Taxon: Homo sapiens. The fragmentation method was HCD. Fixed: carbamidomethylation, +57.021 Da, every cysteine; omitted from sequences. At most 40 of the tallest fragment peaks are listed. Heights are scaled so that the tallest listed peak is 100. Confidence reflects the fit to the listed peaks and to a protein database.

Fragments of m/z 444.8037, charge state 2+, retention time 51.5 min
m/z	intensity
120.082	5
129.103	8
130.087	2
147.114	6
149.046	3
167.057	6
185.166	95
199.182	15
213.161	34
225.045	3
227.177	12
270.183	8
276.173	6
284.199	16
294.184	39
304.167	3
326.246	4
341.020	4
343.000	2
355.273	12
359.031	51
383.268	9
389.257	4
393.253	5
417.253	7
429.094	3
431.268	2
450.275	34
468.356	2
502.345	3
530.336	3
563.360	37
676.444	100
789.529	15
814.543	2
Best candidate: VIIIGVFK, almost certain
Chemical formula: C45H77N9O9
Error: +9.5 ppm
From protein: Protein disulfide-isomerase A4 (PDIA4, P13667)
Position in protein: 306-313
Matched peaks: 147.114 (y1); 294.184 (y2); 393.253 (y3); 450.275 (y4); 563.360 (y5); 676.444 (y6); 789.529 (y7); 213.161 (b2); 326.246 (b3); 129.103 (y1-H2O); 130.087 (y1-NH3); 276.173 (y2-H2O); 185.166 (a2); 199.182 (int. II-CO); 227.177 (int. II); 270.183 (int. IGV); 284.199 (int. IIG); 304.167 (int. GVF); 383.268 (int. IIGV); 417.253 (int. IGVF); 120.082 (imm. F)